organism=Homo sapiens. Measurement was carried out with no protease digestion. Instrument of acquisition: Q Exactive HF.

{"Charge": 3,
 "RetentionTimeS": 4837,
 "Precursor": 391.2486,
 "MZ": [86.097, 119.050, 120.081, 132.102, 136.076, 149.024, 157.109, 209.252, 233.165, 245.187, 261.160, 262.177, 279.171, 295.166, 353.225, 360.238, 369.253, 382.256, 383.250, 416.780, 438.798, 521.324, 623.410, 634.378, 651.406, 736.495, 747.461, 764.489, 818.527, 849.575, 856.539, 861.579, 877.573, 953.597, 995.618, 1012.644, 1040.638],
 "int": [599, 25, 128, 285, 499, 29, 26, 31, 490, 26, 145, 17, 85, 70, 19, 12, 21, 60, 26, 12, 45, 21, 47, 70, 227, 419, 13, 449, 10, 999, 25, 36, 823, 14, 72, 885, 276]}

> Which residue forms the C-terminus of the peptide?
Leucine or isoleucine, L/I.

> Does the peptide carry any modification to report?
No, none to report.

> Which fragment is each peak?
86.097 immonium L/I | 132.102 y1 | 136.076 immonium Y | 262.177 b4++ | 295.166 y2 | 623.410 a5 | 634.378 b5-NH3 | 651.406 b5 | 736.495 a6 | 747.461 b6-NH3 | 764.489 b6 | 849.575 a7 | 877.573 b7 | 1012.644 a8 | 1040.638 b8

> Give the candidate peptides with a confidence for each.
1) RPIRQILYL 0.99

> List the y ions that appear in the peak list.
y1 and y2.

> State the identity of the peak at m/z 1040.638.
m/z 1040.638, ion b8, the first 8 residues (RPIRQILY), charge 1+.

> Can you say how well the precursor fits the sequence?
Since the calculated m/z is 391.2485, the error works out to +0.2 ppm.